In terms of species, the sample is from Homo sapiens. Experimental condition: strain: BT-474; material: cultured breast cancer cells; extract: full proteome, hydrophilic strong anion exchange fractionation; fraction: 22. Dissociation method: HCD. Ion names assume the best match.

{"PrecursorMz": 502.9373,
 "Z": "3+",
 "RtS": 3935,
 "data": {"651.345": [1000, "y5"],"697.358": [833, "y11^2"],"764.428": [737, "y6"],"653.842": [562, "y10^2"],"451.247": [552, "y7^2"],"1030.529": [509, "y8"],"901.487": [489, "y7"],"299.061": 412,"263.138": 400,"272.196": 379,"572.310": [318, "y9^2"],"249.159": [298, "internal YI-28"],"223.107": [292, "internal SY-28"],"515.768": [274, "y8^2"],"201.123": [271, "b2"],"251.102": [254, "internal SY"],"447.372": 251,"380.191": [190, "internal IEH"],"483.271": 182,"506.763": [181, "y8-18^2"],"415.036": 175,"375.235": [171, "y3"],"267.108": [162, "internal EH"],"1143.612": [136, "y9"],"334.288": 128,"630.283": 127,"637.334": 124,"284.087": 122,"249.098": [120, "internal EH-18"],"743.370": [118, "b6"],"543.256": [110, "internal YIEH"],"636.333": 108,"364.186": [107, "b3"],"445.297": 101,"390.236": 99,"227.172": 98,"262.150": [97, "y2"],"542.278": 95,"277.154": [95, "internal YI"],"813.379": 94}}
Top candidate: LSYIEHIFEISR
Confidence: 99%
Modifications: none; Calculated mass: 1505.7878 Da; Error: +1.5 ppm; Share of listed intensity explained: 73%; Bonds covered: 9 of 11; Species: Homo sapiens; Observed mass: 1505.790 Da; Order taken from the database: F8-E9, S11-R12